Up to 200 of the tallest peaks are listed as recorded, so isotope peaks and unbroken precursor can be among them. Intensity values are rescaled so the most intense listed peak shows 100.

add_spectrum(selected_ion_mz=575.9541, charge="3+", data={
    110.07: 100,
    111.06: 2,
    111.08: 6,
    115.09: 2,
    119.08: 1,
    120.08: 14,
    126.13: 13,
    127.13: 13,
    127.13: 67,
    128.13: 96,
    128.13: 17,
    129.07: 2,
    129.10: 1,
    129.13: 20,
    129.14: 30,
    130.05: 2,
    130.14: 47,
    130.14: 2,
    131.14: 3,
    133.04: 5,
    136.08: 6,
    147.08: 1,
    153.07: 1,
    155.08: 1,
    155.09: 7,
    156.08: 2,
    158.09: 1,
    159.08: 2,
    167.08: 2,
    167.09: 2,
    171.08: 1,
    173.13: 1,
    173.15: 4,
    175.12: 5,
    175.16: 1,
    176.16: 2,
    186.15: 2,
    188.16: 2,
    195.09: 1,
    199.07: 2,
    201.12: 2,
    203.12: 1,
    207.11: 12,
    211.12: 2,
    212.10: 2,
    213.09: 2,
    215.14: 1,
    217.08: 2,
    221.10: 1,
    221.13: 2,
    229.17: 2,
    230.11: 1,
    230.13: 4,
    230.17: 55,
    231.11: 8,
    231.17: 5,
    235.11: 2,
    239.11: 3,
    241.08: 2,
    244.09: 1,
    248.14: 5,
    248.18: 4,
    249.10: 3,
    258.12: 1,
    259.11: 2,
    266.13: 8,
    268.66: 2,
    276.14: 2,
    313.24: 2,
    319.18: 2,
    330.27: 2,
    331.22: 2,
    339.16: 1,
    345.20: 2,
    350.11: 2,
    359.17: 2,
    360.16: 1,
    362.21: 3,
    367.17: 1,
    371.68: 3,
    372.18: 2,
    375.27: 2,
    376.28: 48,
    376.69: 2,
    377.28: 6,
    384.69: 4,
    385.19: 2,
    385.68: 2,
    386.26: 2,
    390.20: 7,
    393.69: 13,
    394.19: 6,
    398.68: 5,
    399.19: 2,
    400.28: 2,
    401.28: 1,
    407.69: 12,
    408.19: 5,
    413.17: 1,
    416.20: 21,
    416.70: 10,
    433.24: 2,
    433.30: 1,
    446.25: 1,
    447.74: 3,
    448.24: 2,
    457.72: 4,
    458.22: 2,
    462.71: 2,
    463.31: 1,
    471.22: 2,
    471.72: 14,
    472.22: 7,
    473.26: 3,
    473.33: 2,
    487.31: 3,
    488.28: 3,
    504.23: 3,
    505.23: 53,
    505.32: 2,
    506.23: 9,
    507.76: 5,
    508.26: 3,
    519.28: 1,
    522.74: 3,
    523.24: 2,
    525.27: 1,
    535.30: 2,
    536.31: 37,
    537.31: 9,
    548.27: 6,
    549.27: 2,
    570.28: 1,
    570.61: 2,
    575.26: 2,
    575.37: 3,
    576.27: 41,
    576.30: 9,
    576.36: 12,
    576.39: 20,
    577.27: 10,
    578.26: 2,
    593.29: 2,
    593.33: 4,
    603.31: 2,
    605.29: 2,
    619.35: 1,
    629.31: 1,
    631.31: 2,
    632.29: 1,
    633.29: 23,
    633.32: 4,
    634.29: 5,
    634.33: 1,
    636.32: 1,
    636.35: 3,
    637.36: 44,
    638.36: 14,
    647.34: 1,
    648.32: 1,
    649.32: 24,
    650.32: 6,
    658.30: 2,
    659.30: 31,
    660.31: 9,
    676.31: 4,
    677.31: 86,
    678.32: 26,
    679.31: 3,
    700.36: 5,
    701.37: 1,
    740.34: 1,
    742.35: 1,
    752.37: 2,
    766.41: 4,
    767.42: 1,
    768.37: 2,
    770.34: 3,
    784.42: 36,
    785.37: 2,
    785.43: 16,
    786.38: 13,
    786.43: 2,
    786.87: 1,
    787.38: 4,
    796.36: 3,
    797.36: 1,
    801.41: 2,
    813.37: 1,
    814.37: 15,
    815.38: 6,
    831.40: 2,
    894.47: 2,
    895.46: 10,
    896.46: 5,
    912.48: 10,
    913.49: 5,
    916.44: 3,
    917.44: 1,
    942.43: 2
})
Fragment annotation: 376.28 = y_1; 536.31 = y_2; 268.66 = y_2^2+; 637.36 = y_3; 319.18 = y_3^2+; 784.42 = y_4; 912.48 = y_5; 525.27 = y_6^2+; 390.20 = b_1; 505.23 = b_2; 677.31 = b_4; 814.37 = b_5; 407.69 = b_5^2+; 942.43 = b_6; 471.72 = b_6^2+; 519.28 = y_2-NH3; 619.35 = y_3-H2O; 766.41 = y_4-H2O; 894.47 = y_5-H2O; 895.46 = y_5-NH3; 447.74 = y_5-H2O^2+; 659.30 = b_4-H2O; 796.36 = b_5-H2O; 398.68 = b_5-H2O^2+; 462.71 = b_6-H2O^2+; 362.21 = a_1; 548.27 = a_3; 649.32 = a_4; 786.38 = a_5; 570.28 = precursor-NH3^3+; 211.12 = internal TH-CO; 221.10 = internal TH-H2O; 239.11 = internal TH; 248.14 = internal QF-CO; 266.13 = internal HQ; 276.14 = internal QF; 367.17 = internal THQ; 110.07 = imm. H; 120.08 = imm. F; 133.04 = imm. C(cam); 230.17 = cleaved tag; 126.13 = reporter ion; 127.13 = reporter ion; 127.13 = reporter ion; 128.13 = reporter ion; 128.13 = reporter ion; 129.13 = reporter ion; 129.14 = reporter ion; 130.14 = reporter ion; 130.14 = reporter ion; 131.14 = reporter ion; 111.08 = imm. H isotope; 231.17 = cleaved tag isotope; 377.28 = y_1 isotope; 399.19 = b_5-H2O^2+ isotope; 408.19 = b_5^2+ isotope; 448.24 = y_5-H2O^2+ isotope; 472.22 = b_6^2+ isotope; 506.23 = b_2 isotope; 537.31 = y_2 isotope; 549.27 = a_3 isotope; 570.61 = precursor-NH3^3+ isotope; 638.36 = y_3 isotope; 650.32 = a_4 isotope; 660.31 = b_4-H2O isotope; 678.32 = b_4 isotope; 679.31 = b_4 2nd isotope; 767.42 = y_4-H2O isotope; 785.43 = y_4 isotope; 786.43 = y_4 2nd isotope; 787.38 = a_5 isotope; 797.36 = b_5-H2O isotope; 815.38 = b_5 isotope; 896.46 = y_5-NH3 isotope; 913.49 = y_5 isotope
Peptide: [+229.1629]-C[+57.0215]N[+0.9840]ATHQFTC[+57.0215]K[+229.1629] (99%)
Modified residues: a TMT 6/10/11-plex tag on the N-terminus, carbamidomethylation on C1, deamidation on N2, carbamidomethylation on C9 and a TMT 6/10/11-plex tag on K10
Monoisotopic mass: 1724.8380 Da
Precursor mass error: +1.4 ppm
Matched intensity: 73%
Backbone bonds with an ion: 8 of 9
Protein: Suppressor of tumorigenicity 14 protein homolog (St14, P56677)
Taxon: Mus musculus
Observed mass: 1724.840 Da
Order not shown by the fragments: A3-T4

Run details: Sampled organism(s): Mus musculus. Sample details: strain: C57BL/6J; material: pancreatic islets.